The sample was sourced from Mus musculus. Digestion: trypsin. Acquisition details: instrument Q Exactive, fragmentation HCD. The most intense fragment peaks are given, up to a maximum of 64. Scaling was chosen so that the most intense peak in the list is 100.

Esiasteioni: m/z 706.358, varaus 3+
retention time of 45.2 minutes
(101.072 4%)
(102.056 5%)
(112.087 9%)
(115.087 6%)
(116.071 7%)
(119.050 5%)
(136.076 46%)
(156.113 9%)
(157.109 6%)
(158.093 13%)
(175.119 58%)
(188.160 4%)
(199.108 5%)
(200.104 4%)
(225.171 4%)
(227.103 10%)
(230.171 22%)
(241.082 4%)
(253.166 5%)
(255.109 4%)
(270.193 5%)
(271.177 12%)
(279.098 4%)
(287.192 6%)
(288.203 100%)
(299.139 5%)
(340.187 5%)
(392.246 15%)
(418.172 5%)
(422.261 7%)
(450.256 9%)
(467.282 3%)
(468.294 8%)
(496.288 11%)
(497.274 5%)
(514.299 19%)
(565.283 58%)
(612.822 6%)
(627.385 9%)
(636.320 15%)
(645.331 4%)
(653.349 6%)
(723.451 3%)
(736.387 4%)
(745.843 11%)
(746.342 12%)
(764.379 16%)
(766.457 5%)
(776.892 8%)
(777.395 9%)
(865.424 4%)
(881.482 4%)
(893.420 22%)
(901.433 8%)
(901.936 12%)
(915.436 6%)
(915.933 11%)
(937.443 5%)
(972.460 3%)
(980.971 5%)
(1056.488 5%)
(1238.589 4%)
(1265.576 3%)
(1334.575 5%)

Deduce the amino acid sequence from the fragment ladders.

A neutral mass of 2116.052 Da follows from the precursor at m/z 706.358 with charge 3+.

y series, reading in from the C-terminus, initial value water plus a proton (19.018):
y1 175.119: +156.101 = R
y2 288.203: +113.084 = L/I
y4 514.299: +226.096 = a gap that may be E + P (this step gives no order)
y5 627.385: +113.086 = L/I
Whole peptide (MH+) minus the last y ion: 1489.67 = unidentified residues

b ladder (N-terminus first), start = proton (1.007):
b1 287.192: +286.185 = G with the terminal +229.16
b2 450.256: +163.064 = Y
b3 565.283: +115.027 = perhaps D
b4 636.320: +71.037 = A
b5 764.379: +128.059 = Q
b6 893.420: +129.041 = E
b7 1056.488: +163.068 = Y
b9 1334.575: +278.087 = a gap that may be D + Y, or M + M(+15.99) (this step gives no order)

The complement of y 627.385 lies 156.11 from b 1334.575: R

Combined: [+229.1629]-GY[115.027 Da]AQEY[278.087 Da]RL[226.096 Da]LR. These steps give only the mass of each gap. Mass does not tell L from I, so L stands for either.

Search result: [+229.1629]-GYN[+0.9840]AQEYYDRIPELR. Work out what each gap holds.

Gap 115.027 -> N[+0.9840] (115.027)
Gap 278.087 -> YD (278.090)
Gap 226.096 -> PE (226.095)
Its calculated mass is 2116.043 Da, and the precursor gives 2116.052.

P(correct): 0.99
Annotation:
mz,ion
175.12,y1 +R
288.20,y2 +L
514.30,y4 +PE
627.39,y5 +I
392.25,y6(2+) +R
612.82,y9(2+) +YYD
776.89,y12(2+) +AQE
915.93,y14(2+) +YN[+0.9840]
287.19,b1 +[+229.1629]-G
450.26,b2 +Y
565.28,b3 +N[+0.9840]
636.32,b4 +A
764.38,b5 +Q
893.42,b6 +E
1056.49,b7 +Y
1334.58,b9 +YD
745.84,b10(2+) +R
915.44,b13(2+) +IPE
157.11,y1-H2O
158.09,y1-NH3
270.19,y2-H2O
271.18,y2-NH3
496.29,y4-H2O
497.27,y4-NH3
766.46,y6-NH3
881.48,y7-NH3
422.26,a2
736.39,a5
865.42,a6
199.11,int PE-CO
200.10,int AQ
227.10,int PE
279.10,int YN[+0.9840]
340.19,int IPE
101.07,immonium Q
102.06,immonium E
112.09,immonium R-NH3
136.08,immonium Y
230.17,tag ion
746.34,b10(2+) 13C
777.40,y12(2+) 13C